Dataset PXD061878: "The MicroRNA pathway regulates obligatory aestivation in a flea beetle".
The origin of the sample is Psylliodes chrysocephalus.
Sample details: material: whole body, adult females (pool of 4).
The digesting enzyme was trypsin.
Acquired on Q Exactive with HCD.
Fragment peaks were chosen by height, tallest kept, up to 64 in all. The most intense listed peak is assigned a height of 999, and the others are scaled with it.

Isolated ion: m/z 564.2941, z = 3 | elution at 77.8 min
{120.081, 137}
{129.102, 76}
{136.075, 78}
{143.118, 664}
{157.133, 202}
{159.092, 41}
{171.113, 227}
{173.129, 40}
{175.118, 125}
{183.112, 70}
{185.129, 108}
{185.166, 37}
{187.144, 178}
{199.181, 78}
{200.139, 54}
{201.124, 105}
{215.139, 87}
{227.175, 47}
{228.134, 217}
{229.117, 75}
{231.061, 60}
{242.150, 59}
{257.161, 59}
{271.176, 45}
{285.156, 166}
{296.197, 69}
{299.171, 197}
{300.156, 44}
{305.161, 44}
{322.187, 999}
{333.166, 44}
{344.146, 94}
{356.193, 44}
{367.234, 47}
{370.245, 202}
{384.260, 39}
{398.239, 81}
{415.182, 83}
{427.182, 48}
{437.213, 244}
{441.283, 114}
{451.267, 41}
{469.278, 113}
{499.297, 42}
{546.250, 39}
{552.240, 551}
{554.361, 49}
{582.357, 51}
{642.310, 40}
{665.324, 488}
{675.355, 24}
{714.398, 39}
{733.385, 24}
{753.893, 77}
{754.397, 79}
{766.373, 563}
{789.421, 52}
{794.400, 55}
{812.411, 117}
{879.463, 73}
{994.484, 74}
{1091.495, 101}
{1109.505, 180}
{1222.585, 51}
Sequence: GLGGIAIDDLTLDDFR (very strong, 99%)
Precursor error: +1.8 ppm
Share of listed intensity explained: 86%
Cleavages seen: 14 of 15
From protein: GH18 domain-containing protein (PSYICH_LOCUS14919, A0A9P0D8C6)
Ions assigned: 120.081 F immonium, 143.118 a2, 157.133 int IA-CO, 171.113 b2, 175.118 y1, 185.129 int IA, 187.144 int LT-CO, 200.139 a3, 201.124 int ID-CO, 215.139 int LT, 228.134 b3, 229.117 int ID, 231.061 int DD, 242.150 int GIA, 257.161 a4, 285.156 b4, 299.171 int GGIA, 300.156 int AID, 305.161 y2-NH3, 322.187 y2, 333.166 y5^2, 344.146 int IDD, 370.245 a5, 398.239 b5, 415.182 int AIDD, 437.213 y3, 441.283 a6, 451.267 b6-H2O, 469.278 b6, 546.250 y9-H2O^2, 552.240 y4, 554.361 a7, 582.357 b7, 665.324 y5, 766.373 y6, 794.400 b9-H2O, 812.411 b9, 879.463 y7, 994.484 y8, 1091.495 y9-H2O, 1109.505 y9, 1222.585 y10